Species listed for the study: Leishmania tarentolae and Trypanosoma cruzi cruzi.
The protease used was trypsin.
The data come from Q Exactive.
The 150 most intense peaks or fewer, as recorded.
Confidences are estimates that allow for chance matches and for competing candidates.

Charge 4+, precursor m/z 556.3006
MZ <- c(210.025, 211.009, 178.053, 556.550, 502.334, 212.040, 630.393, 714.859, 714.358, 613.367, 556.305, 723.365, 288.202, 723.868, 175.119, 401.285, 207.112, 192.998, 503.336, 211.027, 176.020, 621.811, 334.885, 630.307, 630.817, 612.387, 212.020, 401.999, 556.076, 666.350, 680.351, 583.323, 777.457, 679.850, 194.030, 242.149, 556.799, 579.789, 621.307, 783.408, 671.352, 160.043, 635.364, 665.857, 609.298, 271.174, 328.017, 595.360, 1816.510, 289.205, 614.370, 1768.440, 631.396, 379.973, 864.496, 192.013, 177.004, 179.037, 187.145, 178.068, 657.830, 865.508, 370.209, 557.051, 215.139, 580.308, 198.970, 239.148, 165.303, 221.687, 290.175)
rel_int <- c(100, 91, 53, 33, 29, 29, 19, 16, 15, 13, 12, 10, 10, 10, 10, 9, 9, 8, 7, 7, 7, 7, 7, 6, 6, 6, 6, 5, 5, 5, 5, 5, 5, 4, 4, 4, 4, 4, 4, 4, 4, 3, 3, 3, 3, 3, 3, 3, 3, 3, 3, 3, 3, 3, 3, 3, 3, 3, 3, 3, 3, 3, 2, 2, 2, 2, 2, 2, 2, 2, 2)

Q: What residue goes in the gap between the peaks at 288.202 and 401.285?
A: The spacing comes out at 113.083. That corresponds to leucine or isoleucine (L/I), residue mass 113.084.

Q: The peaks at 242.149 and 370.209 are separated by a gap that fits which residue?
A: A residue mass of 128.059, that of glutamine (Q), matches the observed gap of 128.060.

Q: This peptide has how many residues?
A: 18 residues long.

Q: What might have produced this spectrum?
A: LQQKHHRDDTVSFQTLLR (99%)

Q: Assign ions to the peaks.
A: {"175.119": "y1+", "242.149": "b2+", "271.174": "y2-NH3+", "288.202": "y2+", "289.205": "y2+ M+1", "370.209": "b3+", "401.285": "y3+", "502.334": "y4+", "503.336": "y4+ M+1", "579.789": "b9++", "612.387": "y5-H2O+", "613.367": "y5-NH3+", "614.370": "y5-NH3+ M+1", "621.307": "b10-H2O++", "630.307": "b10++", "630.393": "y5+", "631.396": "y5+ M+1", "635.364": "b5+", "679.850": "b11++", "680.351": "b11++ M+1", "714.358": "b12-H2O++", "714.859": "b12-NH3++", "723.365": "b12++", "723.868": "b12++ M+1", "777.457": "y6+", "864.496": "y7+"}

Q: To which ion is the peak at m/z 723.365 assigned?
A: m/z 723.365 represents b12++, namely the first 12 residues (LQQKHHRDDTVS), charge 2+.